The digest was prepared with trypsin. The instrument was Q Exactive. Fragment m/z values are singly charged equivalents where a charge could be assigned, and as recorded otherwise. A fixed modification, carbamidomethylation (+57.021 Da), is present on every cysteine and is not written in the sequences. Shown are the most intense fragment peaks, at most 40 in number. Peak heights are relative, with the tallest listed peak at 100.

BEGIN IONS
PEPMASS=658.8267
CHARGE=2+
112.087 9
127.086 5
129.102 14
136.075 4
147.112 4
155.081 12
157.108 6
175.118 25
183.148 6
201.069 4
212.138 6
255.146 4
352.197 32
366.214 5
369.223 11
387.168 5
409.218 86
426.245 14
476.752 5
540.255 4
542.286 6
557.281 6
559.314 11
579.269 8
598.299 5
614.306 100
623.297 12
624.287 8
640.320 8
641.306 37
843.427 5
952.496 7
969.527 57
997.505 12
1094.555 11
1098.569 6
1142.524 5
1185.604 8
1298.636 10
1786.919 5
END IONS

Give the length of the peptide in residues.
Residues: 11.

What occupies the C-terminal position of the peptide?
Arginine (R)

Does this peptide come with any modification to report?
The answer is no.

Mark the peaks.
y_1 +R = 175.118; y_4 +PMR = 559.314; y_8 = 969.527; y_9 +E = 1098.569; y_10 +S = 1185.604; b_10 = 1142.524; y_1-18 = 157.108; y_4-17 = 542.286; y_8-17 = 952.496; y_8-17^2 = 476.752; b_2-18 = 201.069; imm. R-17 = 112.087

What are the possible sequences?
MSEPIAEPMRR (confidence 99%)

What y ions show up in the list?
y1, y4, y8, y9 and y10.

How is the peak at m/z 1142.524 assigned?
m/z: 1142.524 | Ion: b_10 | Description: the first 10 residues (MSEPIAEPMR), charge 1+

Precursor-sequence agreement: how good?
Using the theoretical m/z of 658.8261, one obtains an error of +0.9 ppm.

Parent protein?
Hormone-sensitive lipase (LIPE, Q05469), residues 842 to 852.